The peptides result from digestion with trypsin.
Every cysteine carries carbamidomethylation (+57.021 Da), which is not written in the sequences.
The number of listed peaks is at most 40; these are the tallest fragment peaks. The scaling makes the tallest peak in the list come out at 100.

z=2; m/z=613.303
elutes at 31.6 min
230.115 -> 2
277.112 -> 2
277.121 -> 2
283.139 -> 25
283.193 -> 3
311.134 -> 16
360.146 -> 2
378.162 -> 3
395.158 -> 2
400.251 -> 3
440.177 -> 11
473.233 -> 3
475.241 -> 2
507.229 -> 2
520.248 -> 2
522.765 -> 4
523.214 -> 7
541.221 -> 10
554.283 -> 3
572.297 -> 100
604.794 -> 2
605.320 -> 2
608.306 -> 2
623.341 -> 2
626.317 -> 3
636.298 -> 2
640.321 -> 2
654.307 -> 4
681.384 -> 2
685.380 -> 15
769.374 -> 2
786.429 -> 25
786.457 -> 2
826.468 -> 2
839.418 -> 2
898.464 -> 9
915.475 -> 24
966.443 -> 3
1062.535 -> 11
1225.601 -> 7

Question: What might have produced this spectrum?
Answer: YFETIPGAAEK (very high, 99%)

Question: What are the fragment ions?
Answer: y(5) (475.241), y(6) (572.297), y(7) (685.380), y(8) (786.429), y(9) (915.475), y(10) (1062.535), b(2) (311.134), b(3) (440.177), b(4) (541.221), b(5) (654.307), y(6)-H2O (554.283), y(10)-H2O²⁺ (522.765), b(4)-H2O (523.214), b(5)-H2O (636.298), a(2) (283.139), prec-NH3²⁺ (604.794), prec (1225.601), internal FET (378.162)